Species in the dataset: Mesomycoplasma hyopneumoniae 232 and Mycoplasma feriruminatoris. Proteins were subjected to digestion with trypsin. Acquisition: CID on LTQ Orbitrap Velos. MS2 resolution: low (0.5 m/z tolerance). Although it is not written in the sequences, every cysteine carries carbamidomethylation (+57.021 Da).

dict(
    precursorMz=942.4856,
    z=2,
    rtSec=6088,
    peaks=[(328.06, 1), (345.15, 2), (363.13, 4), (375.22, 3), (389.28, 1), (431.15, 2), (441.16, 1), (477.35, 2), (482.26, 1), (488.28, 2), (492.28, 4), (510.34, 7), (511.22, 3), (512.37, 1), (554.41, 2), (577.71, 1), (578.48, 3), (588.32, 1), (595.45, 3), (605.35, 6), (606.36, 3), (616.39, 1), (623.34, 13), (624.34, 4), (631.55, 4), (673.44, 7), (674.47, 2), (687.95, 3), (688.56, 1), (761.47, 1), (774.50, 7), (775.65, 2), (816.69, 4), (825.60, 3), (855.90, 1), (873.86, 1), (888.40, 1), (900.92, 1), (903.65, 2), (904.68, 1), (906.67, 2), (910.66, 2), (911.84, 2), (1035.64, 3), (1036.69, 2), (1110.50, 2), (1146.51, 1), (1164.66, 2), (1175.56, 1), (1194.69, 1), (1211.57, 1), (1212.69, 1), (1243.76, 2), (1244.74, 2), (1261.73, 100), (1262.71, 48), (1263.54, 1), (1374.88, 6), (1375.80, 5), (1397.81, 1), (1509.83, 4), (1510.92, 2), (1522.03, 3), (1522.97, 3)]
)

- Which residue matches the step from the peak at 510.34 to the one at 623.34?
  A gap of 113.00 fits leucine or isoleucine (L/I), residue mass 113.08.

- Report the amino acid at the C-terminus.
  R (arginine).

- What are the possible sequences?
  SFQFLPENFTGQISLR [99%]

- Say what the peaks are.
  y11 = 1261.73 | y11 13C = 1262.71 | b5 = 623.34 | b4 = 510.34 | y6 = 673.44 | y7 = 774.50 | y12 = 1374.88 | b5-H2O = 605.35 | y12 13C = 1375.80 | y11(2+) = 631.55 | b4-H2O = 492.28 | b5 13C = 624.34 | b3 = 363.13 | y14-H2O(2+) = 816.69 | b13 = 1509.83 | y13 = 1522.03 | y14(2+) = 825.60 | y9 = 1035.64 | y3 = 375.22 | a5 = 595.45 | b4 13C = 511.22 | y13 13C = 1522.97 | y12(2+) = 687.95 | b13 13C = 1510.92 | y10 = 1164.66 | y9 13C = 1036.69 | y8-H2O = 903.65 | y11-NH3 = 1244.74 | y7 13C = 775.65 | y6 13C = 674.47 | y8-H2O 13C = 904.68

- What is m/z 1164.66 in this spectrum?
  Assignment for m/z 1164.66: y10, i.e. the last 10 residues (ENFTGQISLR), charge 1+.

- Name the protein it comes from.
  Lppt protein (mhp384, Q600S0, Mesomycoplasma hyopneumoniae), residues 166 to 181.